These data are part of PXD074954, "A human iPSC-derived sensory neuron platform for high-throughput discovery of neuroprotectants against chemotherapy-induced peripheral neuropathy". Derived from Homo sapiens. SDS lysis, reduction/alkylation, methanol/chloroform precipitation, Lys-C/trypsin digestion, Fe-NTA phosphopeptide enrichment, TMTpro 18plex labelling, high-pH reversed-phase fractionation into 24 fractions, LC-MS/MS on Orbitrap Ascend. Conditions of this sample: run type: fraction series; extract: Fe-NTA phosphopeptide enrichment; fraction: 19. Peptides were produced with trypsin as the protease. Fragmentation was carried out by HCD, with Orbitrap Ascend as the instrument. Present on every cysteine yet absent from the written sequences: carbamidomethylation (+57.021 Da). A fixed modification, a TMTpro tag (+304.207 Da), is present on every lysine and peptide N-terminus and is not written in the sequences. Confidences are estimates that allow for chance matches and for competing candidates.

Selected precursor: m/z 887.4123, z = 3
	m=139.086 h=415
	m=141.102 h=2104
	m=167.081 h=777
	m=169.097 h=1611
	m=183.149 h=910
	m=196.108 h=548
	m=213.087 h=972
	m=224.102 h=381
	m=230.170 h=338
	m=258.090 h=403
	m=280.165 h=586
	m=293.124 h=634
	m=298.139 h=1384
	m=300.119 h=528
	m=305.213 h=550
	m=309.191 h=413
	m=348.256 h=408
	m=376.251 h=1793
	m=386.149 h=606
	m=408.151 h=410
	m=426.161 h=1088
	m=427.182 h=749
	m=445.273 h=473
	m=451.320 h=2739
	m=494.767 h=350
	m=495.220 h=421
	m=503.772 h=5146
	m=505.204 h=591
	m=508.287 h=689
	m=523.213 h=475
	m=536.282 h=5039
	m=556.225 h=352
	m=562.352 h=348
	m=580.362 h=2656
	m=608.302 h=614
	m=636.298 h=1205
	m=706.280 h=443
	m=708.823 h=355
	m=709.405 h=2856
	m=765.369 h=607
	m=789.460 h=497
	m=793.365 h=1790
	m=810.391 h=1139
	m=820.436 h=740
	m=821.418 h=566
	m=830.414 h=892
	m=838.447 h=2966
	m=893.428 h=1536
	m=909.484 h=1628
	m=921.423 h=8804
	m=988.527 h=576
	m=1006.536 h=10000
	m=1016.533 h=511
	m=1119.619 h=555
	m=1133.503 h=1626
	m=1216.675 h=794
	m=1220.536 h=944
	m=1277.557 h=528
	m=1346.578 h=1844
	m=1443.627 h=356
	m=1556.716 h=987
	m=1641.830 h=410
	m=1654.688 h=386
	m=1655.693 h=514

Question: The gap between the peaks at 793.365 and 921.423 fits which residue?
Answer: The gap comes to 128.058. The residue that fits is glutamine (Q), residue mass 128.059.

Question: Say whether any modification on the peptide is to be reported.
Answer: Yep: phosphorylation on S10.

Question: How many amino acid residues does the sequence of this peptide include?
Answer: 18 residues in total.

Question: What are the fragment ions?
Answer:
y1 451.32
y2 580.36
y3 709.41
y4 838.45
y5 909.48
y6 1006.54
y6^2 503.77
y7 1119.62
y8 1216.68
b1 376.25
b2 536.28
b4 793.37
b5 921.42
b7 1133.50
b8 1220.54
b9 1277.56
b12 1654.69
y2-H2O 562.35
y4-H2O 820.44
y4-NH3 821.42
y6-H2O 988.53
y6-H2O^2 494.77
y13-H3PO4 1641.83
b10-H3PO4 1346.58
b11-H3PO4 1443.63
b12-H3PO4 1556.72
a1 348.26
a2 508.29
a4 765.37
a5 893.43
int. PA-CO 141.10
int. PA 169.10
int. PD 213.09
int. CP 258.09
int. PAE 298.14
int. PDS 300.12
int. PCQ 386.15
int. PAEE 427.18
int. PAEEE 556.23
cleaved tag 305.21
b12+i 1655.69

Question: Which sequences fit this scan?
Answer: ACPCQPDSGS[+79.9663]PLPAEEEK
Conf.: very strong
Not ruled out: none